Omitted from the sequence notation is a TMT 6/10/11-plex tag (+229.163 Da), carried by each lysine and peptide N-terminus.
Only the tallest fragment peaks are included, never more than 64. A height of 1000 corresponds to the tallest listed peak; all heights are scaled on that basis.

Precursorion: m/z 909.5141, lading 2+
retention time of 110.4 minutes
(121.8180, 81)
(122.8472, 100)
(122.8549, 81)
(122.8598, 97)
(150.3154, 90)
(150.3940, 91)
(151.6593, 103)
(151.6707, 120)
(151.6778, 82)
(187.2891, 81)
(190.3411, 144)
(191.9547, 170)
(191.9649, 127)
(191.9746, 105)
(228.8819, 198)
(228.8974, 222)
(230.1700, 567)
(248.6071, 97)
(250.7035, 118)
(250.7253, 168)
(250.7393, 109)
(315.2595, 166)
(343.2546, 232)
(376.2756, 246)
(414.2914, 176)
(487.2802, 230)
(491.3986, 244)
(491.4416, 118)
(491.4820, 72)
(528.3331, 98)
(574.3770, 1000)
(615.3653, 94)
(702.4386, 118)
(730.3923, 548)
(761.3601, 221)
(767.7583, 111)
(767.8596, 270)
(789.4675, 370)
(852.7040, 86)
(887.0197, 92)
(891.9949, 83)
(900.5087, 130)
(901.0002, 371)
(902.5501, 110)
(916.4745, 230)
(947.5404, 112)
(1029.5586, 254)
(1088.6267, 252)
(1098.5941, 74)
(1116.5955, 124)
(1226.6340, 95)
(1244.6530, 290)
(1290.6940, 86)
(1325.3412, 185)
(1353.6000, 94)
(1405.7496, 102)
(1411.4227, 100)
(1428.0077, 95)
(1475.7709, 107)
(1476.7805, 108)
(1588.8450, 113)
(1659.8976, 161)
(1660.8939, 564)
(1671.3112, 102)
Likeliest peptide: LANSDWLSQPTK
Match probability: 99%
PTMs: only the fixed ones | Chemical formula: C76[13C]8H134N18[15N]2O24 | Cleavages seen: 10 of 11 | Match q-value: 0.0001 | Measured neutral mass: 1817.014 Da | Order not fixed by the main ion series: P10-T11
Peak annotations: 230.1700 [cleaved tag] | 315.2595 [a1] | 343.2546 [b1] | 376.2756 [y1] | 414.2914 [b2] | 528.3331 [b3] | 574.3770 [y3] | 615.3653 [b4] | 702.4386 [y4] | 730.3923 [b5] | 789.4675 [y5] | 900.5087 [precursor-H2O(2+)] | 901.0002 [precursor-NH3(2+)] | 902.5501 [y6] | 916.4745 [b6] | 1029.5586 [b7] | 1088.6267 [y7] | 1116.5955 [b8] | 1226.6340 [b9-H2O] | 1244.6530 [b9] | 1290.6940 [y9] | 1475.7709 [y11] | 1476.7805 [y11 13C]

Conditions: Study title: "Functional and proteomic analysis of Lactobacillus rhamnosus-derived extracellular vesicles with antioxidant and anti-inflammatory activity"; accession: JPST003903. Material from Lacticaseibacillus rhamnosus was analysed. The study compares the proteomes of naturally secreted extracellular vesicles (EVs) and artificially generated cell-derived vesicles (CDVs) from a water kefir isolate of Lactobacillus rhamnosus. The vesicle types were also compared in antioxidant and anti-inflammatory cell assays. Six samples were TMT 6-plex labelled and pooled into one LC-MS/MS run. Sample details: strain: BS-Pro-8 (KCTC 15876BP); material: bacterial vesicles (extracellular vesicles and cell-derived vesicles, pooled); method: TMT 6-plex, nano-LC C18, Orbitrap Exploris 480; tmt channels: extracellular vesicles and cell-derived vesicles. Digestion was done with trypsin. The technique used to fragment the peptides was HCD.